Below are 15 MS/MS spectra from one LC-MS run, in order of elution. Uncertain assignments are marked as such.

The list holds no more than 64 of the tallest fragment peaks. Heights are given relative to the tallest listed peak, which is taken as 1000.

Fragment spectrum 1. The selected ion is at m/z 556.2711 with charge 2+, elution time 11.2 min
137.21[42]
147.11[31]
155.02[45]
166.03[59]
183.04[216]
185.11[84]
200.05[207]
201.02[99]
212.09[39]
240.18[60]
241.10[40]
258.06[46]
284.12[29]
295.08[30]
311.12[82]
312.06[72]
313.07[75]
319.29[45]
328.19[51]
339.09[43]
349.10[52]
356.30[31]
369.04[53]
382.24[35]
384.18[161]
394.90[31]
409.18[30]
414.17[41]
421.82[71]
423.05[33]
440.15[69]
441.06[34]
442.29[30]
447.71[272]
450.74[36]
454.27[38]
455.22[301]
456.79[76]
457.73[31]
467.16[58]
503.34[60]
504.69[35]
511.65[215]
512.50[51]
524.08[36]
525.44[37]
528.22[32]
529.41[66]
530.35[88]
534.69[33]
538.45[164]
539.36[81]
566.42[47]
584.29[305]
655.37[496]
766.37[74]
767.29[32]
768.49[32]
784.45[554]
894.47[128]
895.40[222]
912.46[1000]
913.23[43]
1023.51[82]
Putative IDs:
1. AQQEAEAAQR[+10.0083] (prob. 0.99)
Annotated peaks:
* 183.04 = b2-NH3
* 185.11 = y1
* 200.05 = b2
* 295.08 = y2-H2O
* 311.12 = b3-NH3
* 313.07 = y2
* 384.18 = y3
* 440.15 = b4-NH3
* 447.71 = y8-H2O(2+)
* 455.22 = y4
* 456.79 = y8(2+)
* 511.65 = y9-H2O(2+)
* 528.22 = b5
* 584.29 = y5
* 655.37 = y6
* 766.37 = y7-H2O
* 784.45 = y7
* 894.47 = y8-H2O
* 895.40 = y8-NH3
* 912.46 = y8
* 1023.51 = y9-NH3

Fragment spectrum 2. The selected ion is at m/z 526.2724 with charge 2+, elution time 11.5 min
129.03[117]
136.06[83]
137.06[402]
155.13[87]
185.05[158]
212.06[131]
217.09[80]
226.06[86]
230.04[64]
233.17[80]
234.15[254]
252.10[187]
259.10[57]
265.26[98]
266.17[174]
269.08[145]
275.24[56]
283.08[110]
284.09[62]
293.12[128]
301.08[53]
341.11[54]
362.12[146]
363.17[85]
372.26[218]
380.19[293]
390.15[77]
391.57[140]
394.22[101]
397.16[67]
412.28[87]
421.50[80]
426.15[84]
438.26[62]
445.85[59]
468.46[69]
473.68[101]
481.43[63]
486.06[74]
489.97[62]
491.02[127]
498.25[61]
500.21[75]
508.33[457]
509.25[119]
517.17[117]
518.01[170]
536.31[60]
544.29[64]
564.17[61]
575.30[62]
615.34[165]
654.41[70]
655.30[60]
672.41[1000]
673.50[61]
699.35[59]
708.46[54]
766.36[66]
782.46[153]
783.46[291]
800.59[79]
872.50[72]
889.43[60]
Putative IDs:
1. DK[+8.0142]QPYEQK[+8.0142] (prob. 0.99)
Annotated peaks:
* 136.06 = immonium Y
* 137.06 = y1-H2O
* 155.13 = y1
* 234.15 = b2-H2O
* 252.10 = b2
* 265.26 = y2-H2O
* 266.17 = y2-NH3
* 283.08 = y2
* 362.12 = b3-H2O
* 380.19 = b3
* 394.22 = y3-H2O
* 412.28 = y3
* 517.17 = p-H2O(2+)
* 575.30 = y4
* 654.41 = y5-H2O
* 672.41 = y5
* 673.50 = y5 13C
* 782.46 = y6-H2O

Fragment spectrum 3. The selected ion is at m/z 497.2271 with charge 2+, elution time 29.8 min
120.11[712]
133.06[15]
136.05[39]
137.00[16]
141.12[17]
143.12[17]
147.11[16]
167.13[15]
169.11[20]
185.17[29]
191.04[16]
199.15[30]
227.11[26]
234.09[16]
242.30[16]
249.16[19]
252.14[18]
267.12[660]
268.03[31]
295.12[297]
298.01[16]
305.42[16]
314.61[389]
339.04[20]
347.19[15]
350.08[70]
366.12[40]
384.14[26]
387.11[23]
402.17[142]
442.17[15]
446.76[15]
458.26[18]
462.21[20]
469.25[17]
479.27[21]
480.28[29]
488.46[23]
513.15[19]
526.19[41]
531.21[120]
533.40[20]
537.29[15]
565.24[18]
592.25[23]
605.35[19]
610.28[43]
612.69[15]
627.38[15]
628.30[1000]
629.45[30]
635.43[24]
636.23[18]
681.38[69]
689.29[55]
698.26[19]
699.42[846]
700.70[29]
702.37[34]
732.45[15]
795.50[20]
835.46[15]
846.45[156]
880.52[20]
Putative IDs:
1. FFAPEC[+57.0215]GR[+10.0083] (prob. 0.99)
Annotated peaks:
* 185.17 = y1
* 267.12 = a2
* 295.12 = b2
* 314.61 = y5(2+)
* 350.08 = y6(2+)
* 366.12 = b3
* 384.14 = y3-H2O
* 402.17 = y3
* 531.21 = y4
* 592.25 = b5
* 610.28 = y5-H2O
* 628.30 = y5
* 629.45 = y5 13C
* 681.38 = y6-H2O
* 699.42 = y6
* 846.45 = y7

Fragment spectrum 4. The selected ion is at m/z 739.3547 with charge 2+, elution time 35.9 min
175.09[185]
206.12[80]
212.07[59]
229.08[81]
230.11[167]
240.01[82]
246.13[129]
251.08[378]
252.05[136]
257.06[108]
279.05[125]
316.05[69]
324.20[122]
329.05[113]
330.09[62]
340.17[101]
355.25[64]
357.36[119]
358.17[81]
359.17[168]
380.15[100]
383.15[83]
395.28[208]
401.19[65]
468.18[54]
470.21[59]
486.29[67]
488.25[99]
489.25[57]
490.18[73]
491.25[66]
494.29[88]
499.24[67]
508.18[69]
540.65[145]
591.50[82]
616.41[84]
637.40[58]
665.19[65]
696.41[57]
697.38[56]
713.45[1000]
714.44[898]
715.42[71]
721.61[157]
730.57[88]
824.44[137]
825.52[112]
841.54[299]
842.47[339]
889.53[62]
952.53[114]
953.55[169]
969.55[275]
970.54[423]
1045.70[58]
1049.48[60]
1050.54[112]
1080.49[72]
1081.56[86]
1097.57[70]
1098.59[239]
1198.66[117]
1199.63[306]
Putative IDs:
1. MFTQQ[+0.9840]QPQELAR (prob. 0.55)
2. MFTQQQ[+0.9840]PQELAR (prob. 0.30)
3. MFTQQQPQ[+0.9840]ELAR (prob. 0.10)
Same sequence; the site is what is uncertain.
Annotated peaks, assuming the first:
* 175.09 = y1
* 229.08 = y2-NH3
* 246.13 = y2
* 251.08 = a2
* 279.05 = b2
* 357.36 = y6(2+)
* 359.17 = y3
* 380.15 = b3
* 470.21 = y4-H2O
* 488.25 = y4
* 490.18 = b4-H2O
* 508.18 = b4
* 591.50 = y10-H2O(2+)
* 616.41 = y5
* 637.40 = b5
* 696.41 = y6-NH3
* 713.45 = y6
* 730.57 = p-H2O(2+)
* 824.44 = y7-NH3
* 841.54 = y7
* 952.53 = y8-H2O
* 953.55 = y8-NH3
* 970.54 = y8
* 1080.49 = y9-H2O
* 1081.56 = y9-NH3
* 1098.59 = y9
* 1199.63 = y10

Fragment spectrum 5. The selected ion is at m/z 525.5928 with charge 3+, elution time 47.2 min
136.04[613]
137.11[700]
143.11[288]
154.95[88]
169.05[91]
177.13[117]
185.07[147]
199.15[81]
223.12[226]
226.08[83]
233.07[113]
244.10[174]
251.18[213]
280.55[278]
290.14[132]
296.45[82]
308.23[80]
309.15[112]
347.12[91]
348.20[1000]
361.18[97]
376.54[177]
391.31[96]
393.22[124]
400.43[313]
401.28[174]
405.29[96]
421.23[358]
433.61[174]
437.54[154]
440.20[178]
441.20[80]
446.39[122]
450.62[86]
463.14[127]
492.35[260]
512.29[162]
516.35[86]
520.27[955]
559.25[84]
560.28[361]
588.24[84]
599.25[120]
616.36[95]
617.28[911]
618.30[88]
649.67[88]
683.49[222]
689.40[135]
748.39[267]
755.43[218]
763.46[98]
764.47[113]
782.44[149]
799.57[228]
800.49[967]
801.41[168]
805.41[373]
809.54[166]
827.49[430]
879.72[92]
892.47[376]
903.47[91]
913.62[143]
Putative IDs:
1. HIGLVYSGMGPDYR[+10.0083] (prob. 0.99)
Annotated peaks:
* 136.04 = immonium Y
* 185.07 = y1
* 251.18 = b2
* 308.23 = b3
* 309.15 = y5(2+)
* 348.20 = y2
* 405.29 = b8-H2O(2+)
* 421.23 = b4
* 463.14 = y3
* 492.35 = a5
* 560.28 = y4
* 617.28 = y5
* 618.30 = y5 13C
* 683.49 = b6
* 748.39 = y6
* 805.41 = y7
* 827.49 = b8
* 892.47 = y8

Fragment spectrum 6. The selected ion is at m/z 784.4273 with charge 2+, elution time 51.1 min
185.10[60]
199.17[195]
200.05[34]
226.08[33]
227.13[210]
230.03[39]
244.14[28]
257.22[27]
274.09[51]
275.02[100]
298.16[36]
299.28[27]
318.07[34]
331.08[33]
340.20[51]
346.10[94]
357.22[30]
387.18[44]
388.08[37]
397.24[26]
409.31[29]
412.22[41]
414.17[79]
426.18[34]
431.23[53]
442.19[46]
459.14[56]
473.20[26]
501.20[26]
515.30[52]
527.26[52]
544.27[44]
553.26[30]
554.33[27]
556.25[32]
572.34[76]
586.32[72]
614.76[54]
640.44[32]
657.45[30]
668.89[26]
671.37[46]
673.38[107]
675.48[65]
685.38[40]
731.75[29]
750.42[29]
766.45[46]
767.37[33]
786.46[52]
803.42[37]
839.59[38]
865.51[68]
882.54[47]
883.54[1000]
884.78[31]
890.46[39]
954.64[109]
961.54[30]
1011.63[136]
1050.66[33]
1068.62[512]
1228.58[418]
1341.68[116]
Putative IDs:
1. LLLC[+57.0215]GGAPLSATTQR[+10.0083] (prob. 0.99)
Annotated peaks:
* 185.10 = y1
* 199.17 = a2
* 227.13 = b2
* 340.20 = b3
* 397.24 = y3-NH3
* 414.17 = y3
* 515.30 = y4
* 671.37 = y13(2+)
* 673.38 = y6
* 685.38 = b7
* 786.46 = y7
* 865.51 = y8-H2O
* 883.54 = y8
* 954.64 = y9
* 1011.63 = y10
* 1050.66 = y11-H2O
* 1068.62 = y11
* 1228.58 = y12
* 1341.68 = y13

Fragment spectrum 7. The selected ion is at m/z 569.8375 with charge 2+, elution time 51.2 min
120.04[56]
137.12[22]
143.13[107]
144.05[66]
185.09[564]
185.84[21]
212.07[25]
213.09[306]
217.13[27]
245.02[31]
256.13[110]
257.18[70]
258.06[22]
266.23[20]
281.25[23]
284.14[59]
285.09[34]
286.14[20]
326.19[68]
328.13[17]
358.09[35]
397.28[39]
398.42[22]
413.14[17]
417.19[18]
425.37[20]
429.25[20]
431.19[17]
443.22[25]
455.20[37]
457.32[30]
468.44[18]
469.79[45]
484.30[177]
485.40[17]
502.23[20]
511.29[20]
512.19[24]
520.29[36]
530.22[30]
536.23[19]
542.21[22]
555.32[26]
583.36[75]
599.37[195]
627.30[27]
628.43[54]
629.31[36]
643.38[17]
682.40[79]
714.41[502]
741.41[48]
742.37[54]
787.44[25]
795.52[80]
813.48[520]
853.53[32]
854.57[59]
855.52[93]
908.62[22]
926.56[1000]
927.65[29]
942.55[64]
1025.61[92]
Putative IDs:
1. IVLVDDSIVR[+10.0083] (prob. 0.99)
Annotated peaks:
* 185.09 = y1
* 213.09 = b2
* 266.23 = y2-H2O
* 284.14 = y2
* 326.19 = b3
* 425.37 = b4
* 484.30 = y4
* 485.40 = y4 13C
* 599.37 = y5
* 714.41 = y6
* 742.37 = b7
* 795.52 = y7-H2O
* 813.48 = y7
* 855.52 = b8
* 926.56 = y8
* 927.65 = y8 13C
* 1025.61 = y9

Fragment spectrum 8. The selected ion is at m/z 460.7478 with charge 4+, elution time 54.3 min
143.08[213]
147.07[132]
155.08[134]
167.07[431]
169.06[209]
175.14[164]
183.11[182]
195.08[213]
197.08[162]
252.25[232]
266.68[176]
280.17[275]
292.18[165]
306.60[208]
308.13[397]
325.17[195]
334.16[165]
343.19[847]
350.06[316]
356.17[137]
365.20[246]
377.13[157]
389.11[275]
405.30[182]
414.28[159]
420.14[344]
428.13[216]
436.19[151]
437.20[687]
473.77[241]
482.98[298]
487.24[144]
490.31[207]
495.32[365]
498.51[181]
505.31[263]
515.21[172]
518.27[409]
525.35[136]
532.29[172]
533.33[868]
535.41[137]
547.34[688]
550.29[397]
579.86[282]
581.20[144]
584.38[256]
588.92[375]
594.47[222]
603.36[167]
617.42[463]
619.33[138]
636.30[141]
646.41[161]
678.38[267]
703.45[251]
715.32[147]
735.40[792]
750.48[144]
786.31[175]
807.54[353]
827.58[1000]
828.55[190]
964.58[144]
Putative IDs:
1. [+57.0215]-HLEINPDHPIVETLR (prob. 0.65)
2. H[+57.0215]LEINPDHPIVETLR (prob. 0.05)
3. something unlisted (prob. 0.30)
Same sequence; the site is what is uncertain.
Annotated peaks, assuming the first:
* 167.07 = a1
* 175.14 = y1
* 195.08 = b1
* 280.17 = a2
* 308.13 = b2
* 389.11 = y3
* 414.28 = y7(2+)
* 437.20 = b3
* 482.98 = y8(2+)
* 518.27 = y4
* 532.29 = b4-H2O
* 550.29 = b4
* 588.92 = y10(2+)
* 603.36 = b10-H2O(2+)
* 617.42 = y5
* 636.30 = a5
* 827.58 = y7
* 828.55 = y7 13C
* 964.58 = y8

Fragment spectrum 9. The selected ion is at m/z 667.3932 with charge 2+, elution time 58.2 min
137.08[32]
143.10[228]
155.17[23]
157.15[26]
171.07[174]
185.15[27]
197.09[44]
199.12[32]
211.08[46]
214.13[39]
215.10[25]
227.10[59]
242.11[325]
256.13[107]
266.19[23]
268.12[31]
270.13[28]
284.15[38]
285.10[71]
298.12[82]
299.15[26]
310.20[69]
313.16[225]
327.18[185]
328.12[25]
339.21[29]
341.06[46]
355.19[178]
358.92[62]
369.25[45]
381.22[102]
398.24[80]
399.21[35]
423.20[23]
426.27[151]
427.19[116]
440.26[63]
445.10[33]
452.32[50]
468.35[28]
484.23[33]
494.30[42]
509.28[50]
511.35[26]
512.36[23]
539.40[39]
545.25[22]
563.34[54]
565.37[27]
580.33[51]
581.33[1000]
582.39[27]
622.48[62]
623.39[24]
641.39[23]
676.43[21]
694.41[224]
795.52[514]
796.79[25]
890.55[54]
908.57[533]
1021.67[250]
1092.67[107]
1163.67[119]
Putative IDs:
1. AVAALLTIPEAEK[+8.0142] (prob. 0.99)
Annotated peaks:
* 137.08 = y1-H2O
* 143.10 = a2
* 155.17 = y1
* 171.07 = b2
* 214.13 = a3
* 242.11 = b3
* 266.19 = y2-H2O
* 284.15 = y2
* 285.10 = a4
* 313.16 = b4
* 355.19 = y3
* 426.27 = b5
* 484.23 = y4
* 539.40 = b6
* 563.34 = y5-H2O
* 581.33 = y5
* 622.48 = b7-H2O
* 623.39 = b7-H2O 13C
* 676.43 = y6-H2O
* 694.41 = y6
* 795.52 = y7
* 890.55 = y8-H2O
* 908.57 = y8
* 1021.67 = y9
* 1092.67 = y10
* 1163.67 = y11

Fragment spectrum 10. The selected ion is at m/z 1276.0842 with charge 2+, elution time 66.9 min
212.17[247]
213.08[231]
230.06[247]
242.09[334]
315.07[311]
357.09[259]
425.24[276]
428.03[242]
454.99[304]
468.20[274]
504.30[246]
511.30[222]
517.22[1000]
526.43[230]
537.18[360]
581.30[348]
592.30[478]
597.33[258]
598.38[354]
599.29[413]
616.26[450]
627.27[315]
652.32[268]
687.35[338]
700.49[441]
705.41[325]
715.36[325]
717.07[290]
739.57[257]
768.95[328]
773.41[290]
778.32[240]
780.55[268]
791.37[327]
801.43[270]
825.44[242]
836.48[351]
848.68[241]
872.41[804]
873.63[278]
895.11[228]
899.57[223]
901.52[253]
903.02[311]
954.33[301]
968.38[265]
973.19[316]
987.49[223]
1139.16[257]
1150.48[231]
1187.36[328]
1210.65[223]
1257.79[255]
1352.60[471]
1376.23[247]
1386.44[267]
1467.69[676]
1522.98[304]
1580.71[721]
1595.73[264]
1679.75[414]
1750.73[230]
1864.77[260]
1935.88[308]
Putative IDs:
1. [+57.0215]-AEGSDVANAVLDGADC[+57.0215]IMLSGETAK (prob. 0.40)
2. AE[+57.0215]GSDVANAVLDGADC[+57.0215]IMLSGETAK (prob. 0.15)
3. something unlisted (prob. 0.45)
Same sequence; the site is what is uncertain.
Annotated peaks, assuming the first:
* 230.06 = a2
* 315.07 = b3
* 517.22 = b5
* 592.30 = y6
* 616.26 = b6
* 687.35 = b7
* 705.41 = y7
* 773.41 = a8
* 801.43 = b8
* 836.48 = y8
* 872.41 = b9
* 968.38 = y19(2+)
* 1352.60 = y13
* 1467.69 = y14
* 1580.71 = y15
* 1679.75 = y16
* 1750.73 = y17
* 1864.77 = y18
* 1935.88 = y19

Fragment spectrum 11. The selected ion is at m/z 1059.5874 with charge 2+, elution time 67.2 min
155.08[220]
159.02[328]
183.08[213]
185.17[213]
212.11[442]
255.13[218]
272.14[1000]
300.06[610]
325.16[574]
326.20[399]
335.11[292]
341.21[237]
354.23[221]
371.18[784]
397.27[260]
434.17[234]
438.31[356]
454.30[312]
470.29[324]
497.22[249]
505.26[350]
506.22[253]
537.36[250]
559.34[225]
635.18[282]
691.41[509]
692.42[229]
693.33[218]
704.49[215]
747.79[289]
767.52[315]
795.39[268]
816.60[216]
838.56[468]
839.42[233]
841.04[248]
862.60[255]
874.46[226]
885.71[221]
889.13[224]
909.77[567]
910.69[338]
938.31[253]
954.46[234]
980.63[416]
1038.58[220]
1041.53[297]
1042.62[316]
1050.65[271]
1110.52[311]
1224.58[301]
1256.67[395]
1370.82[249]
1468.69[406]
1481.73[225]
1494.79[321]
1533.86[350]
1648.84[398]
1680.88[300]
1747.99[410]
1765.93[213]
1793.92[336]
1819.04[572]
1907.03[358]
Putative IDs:
1. WLAVDYENVR[+10.0083]PDIVLLGK[+8.0142] (prob. 0.99)
Annotated peaks:
* 155.08 = y1
* 212.11 = y2
* 272.14 = a2
* 300.06 = b2
* 325.16 = y3
* 371.18 = b3
* 438.31 = y4
* 470.29 = b4
* 537.36 = y5
* 767.52 = y13(2+)
* 841.04 = b14(2+)
* 862.60 = y8
* 874.46 = y15(2+)
* 1050.65 = p-H2O(2+)
* 1256.67 = b10
* 1370.82 = y12
* 1468.69 = b12
* 1533.86 = y13
* 1648.84 = y14
* 1680.88 = b14
* 1747.99 = y15
* 1765.93 = a15
* 1793.92 = b15
* 1819.04 = y16
* 1907.03 = b16

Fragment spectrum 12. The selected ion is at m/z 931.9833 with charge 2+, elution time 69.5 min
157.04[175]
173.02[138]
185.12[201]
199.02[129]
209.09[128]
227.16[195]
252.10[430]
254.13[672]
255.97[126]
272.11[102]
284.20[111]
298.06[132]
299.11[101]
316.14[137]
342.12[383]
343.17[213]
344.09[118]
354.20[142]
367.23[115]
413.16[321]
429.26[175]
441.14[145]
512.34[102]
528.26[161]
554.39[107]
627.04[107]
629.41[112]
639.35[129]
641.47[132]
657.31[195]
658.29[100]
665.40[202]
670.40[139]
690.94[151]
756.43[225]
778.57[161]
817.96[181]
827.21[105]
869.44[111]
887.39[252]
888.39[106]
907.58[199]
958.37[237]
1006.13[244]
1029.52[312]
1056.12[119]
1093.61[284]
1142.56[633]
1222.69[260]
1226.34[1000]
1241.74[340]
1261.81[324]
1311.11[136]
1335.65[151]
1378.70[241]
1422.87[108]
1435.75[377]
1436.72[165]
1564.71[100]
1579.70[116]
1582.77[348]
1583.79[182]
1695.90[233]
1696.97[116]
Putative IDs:
1. ALVDELEWEIAQVDPK[+8.0142] (prob. 0.99)
Annotated peaks:
* 157.04 = a2
* 185.12 = b2
* 252.10 = y2
* 284.20 = b3
* 367.23 = y3
* 528.26 = b5
* 641.47 = b6
* 665.40 = y6
* 778.57 = y7
* 907.58 = y8
* 1093.61 = y9
* 1222.69 = y10
* 1335.65 = y11
* 1579.70 = y13

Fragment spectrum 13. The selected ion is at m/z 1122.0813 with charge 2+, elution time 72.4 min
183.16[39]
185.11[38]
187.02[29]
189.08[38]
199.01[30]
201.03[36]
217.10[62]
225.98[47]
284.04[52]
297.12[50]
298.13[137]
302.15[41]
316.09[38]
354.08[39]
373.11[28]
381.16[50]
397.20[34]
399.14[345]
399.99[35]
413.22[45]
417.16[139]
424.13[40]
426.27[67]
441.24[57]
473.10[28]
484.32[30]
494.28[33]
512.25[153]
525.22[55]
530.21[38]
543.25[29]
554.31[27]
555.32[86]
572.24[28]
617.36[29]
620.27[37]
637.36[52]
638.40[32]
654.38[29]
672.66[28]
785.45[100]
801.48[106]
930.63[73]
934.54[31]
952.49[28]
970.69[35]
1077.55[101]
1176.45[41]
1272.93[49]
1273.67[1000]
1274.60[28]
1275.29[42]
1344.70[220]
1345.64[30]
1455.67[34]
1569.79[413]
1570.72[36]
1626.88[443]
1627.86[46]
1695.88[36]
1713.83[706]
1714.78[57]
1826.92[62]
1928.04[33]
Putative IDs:
1. DTVTISGPQAPVFEFVEQLR[+10.0083] (prob. 0.99)
Annotated peaks:
* 185.11 = y1
* 189.08 = a2
* 199.01 = b2-H2O
* 217.10 = b2
* 298.13 = b3-H2O or y2
* 316.09 = b3
* 399.14 = b4-H2O
* 399.99 = b4-H2O 13C
* 417.16 = b4
* 426.27 = y3
* 512.25 = b5-H2O
* 530.21 = b5
* 555.32 = y4
* 617.36 = b6
* 654.38 = y5
* 785.45 = y13(2+)
* 801.48 = y6
* 930.63 = y7
* 952.49 = b10-H2O
* 1077.55 = y8
* 1273.67 = y10
* 1274.60 = y10 13C
* 1344.70 = y11
* 1345.64 = y11 13C
* 1455.67 = y12-NH3
* 1569.79 = y13
* 1570.72 = y13 13C
* 1626.88 = y14
* 1627.86 = y14 13C
* 1695.88 = y15-H2O
* 1713.83 = y15
* 1714.78 = y15 13C
* 1826.92 = y16
* 1928.04 = y17

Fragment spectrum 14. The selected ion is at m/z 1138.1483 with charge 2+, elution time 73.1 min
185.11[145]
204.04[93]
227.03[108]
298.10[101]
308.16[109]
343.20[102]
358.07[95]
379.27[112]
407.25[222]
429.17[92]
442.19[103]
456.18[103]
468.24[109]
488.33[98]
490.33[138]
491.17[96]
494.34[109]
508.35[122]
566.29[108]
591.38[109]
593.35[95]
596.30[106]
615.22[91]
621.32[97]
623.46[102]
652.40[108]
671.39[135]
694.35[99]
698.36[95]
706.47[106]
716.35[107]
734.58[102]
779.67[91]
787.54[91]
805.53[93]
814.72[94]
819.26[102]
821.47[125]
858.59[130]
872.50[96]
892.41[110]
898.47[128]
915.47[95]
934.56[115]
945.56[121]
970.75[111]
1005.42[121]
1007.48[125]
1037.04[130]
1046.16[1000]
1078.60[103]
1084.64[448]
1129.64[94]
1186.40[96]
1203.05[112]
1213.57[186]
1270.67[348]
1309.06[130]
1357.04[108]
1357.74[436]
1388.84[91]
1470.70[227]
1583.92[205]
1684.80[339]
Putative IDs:
1. LAPPLVTLLSGEPEVQYVALR[+10.0083] (prob. 0.99)
Annotated peaks:
* 185.11 = y1 or b2
* 298.10 = y2
* 379.27 = b4
* 468.24 = y4
* 591.38 = b6
* 787.54 = b8-H2O
* 805.53 = b8
* 858.59 = y7
* 892.41 = y16(2+)
* 1046.16 = y19(2+)
* 1084.64 = y9
* 1213.57 = y10
* 1270.67 = y11
* 1357.74 = y12
* 1470.70 = y13
* 1583.92 = y14
* 1684.80 = y15

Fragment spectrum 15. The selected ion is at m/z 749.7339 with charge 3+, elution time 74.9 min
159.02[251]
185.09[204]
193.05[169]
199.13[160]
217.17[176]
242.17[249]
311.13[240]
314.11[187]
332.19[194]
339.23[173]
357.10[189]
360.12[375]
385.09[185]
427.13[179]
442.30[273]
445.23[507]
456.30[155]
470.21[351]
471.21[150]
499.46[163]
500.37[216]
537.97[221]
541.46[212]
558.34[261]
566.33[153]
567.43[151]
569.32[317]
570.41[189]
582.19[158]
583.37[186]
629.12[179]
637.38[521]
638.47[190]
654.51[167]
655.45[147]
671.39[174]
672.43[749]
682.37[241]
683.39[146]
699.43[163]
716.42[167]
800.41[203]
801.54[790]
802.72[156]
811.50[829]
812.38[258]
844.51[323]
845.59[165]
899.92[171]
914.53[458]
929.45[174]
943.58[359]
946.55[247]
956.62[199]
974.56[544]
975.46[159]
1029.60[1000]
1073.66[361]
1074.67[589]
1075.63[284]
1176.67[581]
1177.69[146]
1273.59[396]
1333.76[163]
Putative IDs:
1. VPTTGIIEYPFDLENIIFR[+10.0083] (prob. 0.99)
Annotated peaks:
* 185.09 = y1
* 314.11 = y2-H2O
* 332.19 = y2
* 445.23 = y3
* 456.30 = b5
* 558.34 = y4
* 569.32 = b6
* 637.38 = y10(2+)
* 672.43 = y5
* 682.37 = b7
* 801.54 = y6
* 802.72 = y6 13C
* 811.50 = b8
* 812.38 = b8 13C
* 914.53 = y7
* 974.56 = b9
* 1029.60 = y8
* 1074.67 = y18(2+)
* 1176.67 = y9
* 1177.69 = y9 13C
* 1273.59 = y10
* 1333.76 = b12

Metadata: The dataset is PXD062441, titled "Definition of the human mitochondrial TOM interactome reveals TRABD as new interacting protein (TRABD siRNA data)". Sample source (organism): Homo sapiens. SILAC-labelled HEK293 Flp-In T-REx cells, siRNA knockdown for 72 h, equal lysate amounts mixed, urea lysis, reduction/alkylation, tryptic in-solution digestion; Vanquish Neo UHPLC coupled to Orbitrap Ascend Tribrid. The sample: strain: HEK293 Flp-In T-REx; material: whole cell lysate; medium: SILAC DMEM high glucose with 10% dialyzed FBS; time: 72 h after siRNA transfection; silac mix: TRABD siRNA versus non-targeting siRNA. Digestion: trypsin. MS instrument: Orbitrap Ascend | fragmentation: HCD. Fragment tolerance: 0.5 m/z.